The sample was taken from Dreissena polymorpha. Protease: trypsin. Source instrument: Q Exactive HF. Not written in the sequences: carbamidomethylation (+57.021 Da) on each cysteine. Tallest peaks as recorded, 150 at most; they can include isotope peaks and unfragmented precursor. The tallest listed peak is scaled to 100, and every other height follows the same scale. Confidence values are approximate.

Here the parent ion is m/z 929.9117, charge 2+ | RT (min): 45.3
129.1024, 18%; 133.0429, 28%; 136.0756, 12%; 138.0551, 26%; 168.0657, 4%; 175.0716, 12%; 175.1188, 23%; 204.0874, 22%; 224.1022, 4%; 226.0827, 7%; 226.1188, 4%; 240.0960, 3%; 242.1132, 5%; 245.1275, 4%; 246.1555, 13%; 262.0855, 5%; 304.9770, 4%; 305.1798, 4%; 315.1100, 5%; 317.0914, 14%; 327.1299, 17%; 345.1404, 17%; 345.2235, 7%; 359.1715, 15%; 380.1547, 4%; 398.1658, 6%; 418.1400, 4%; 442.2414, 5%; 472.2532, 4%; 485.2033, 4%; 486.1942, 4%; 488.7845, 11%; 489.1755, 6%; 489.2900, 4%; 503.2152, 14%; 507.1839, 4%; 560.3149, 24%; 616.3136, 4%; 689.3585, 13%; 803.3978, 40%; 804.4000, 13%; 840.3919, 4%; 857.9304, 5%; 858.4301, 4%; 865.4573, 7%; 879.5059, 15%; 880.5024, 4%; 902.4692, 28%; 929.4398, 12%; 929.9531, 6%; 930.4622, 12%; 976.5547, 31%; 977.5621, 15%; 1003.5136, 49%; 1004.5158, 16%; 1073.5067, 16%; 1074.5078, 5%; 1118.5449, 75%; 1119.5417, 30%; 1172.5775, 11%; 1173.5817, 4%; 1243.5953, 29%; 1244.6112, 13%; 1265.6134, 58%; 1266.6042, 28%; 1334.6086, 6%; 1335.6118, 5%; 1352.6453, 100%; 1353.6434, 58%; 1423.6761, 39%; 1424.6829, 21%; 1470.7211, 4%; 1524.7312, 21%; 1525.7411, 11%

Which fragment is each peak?
1352.6453: y12, 1118.5449: y10, 1353.6434: y12 isotope, 1265.6134: y11, 1003.5136: y9, 803.3978: y7, 1423.6761: y13, 1119.5417: y10 isotope, 133.0429: immonium C(cam), 902.4692: y8, 560.3149: y5, 175.1188: y1, 1524.7312: y14, 1424.6829: y13 isotope, 327.1299: int(ESQ-18), 345.1404: int(ESQ), 1004.5158: y9 isotope, 317.0914: b3-18, 246.1555: y2, 804.4000: y7 isotope, 689.3585: y6, 175.0716: b2, 1525.7411: y14 isotope, 345.2235: y3, 489.1755: b5-18, 262.0855: int(CT), 418.1400: b4-18, 507.1839: b5

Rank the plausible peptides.
SSCTASFDTVNESQVAR, high

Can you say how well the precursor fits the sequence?
The calculated value is m/z 929.9154, and the resulting error is -4.0 ppm.

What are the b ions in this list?
b2 and b5.